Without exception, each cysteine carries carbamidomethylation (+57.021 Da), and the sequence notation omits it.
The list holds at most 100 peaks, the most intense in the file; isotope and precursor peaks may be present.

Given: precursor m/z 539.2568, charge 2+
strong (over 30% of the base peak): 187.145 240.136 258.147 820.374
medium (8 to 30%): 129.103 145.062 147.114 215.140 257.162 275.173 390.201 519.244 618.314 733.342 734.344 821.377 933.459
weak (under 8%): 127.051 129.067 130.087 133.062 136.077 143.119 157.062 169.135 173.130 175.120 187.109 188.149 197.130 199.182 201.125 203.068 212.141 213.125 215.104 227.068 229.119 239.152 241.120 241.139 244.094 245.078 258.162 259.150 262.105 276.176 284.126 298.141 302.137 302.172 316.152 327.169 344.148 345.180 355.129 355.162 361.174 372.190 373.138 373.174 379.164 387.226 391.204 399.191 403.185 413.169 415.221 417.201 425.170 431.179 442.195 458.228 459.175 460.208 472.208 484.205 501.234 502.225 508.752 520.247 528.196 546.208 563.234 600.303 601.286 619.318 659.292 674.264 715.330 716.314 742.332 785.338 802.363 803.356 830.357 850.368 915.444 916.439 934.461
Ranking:
1) [Carbamyl]-TLSDVEDQK (confidence 90%)
PTMs: carbamylation on the N-terminus
Formula: C43H72N12O20
Observed mass: 1076.499 Da
What each peak is: y1 +K 147.114 | y2 +Q 275.173 | y3 +D 390.201 | y4 +E 519.244 | y5 +V 618.314 | y6 +D 733.342 | y7 +S 820.374 | y8 +L 933.459 | b1 +[Carbamyl]-T 145.062 | b2 +L 258.147 | b3 +S 345.180 | b4 +D 460.208 | y1-H2O 129.103 | y1-NH3 130.087 | y2-H2O 257.162 | y3-H2O 372.190 | y3-NH3 373.174 | y4-H2O 501.234 | y5-H2O 600.303 | y5-NH3 601.286 | y6-H2O 715.330 | y6-NH3 716.314 | y7-H2O 802.363 | y8-H2O 915.444 | y8-H2O++ 458.228 | b2-H2O 240.136 | b3-H2O 327.169 | b4-H2O 442.195 | b7-H2O 785.338 | LS-CO internal 173.130 | DV-CO internal 187.109 | LS internal 201.125 | SD internal 203.068 | DV internal 215.104 | ED-H2O internal 227.068 | VE internal 229.119 | DQ internal 244.094 | ED internal 245.078 | SDV-H2O internal 284.126 | LSD-H2O internal 298.141 | SDV internal 302.137 | LSD internal 316.152 | DVE internal 344.148 | EDQ-H2O internal 355.129 | EDQ internal 373.138 | LSDV internal 415.221 | SDVE internal 431.179 | DVED internal 459.175 | VEDQ internal 472.208 | b2-H2O M+1 241.139 | b2 M+1 259.150 | y2 M+1 276.176 | y3 M+1 391.204 | y4 M+1 520.247 | y5 M+1 619.318 | y6 M+1 734.344 | y7 M+1 821.377 | y8 M+1 934.461

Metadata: Proteins were cut into peptides with trypsin. The fragmentation method was HCD, and the measurements were made on Orbitrap Exploris 480.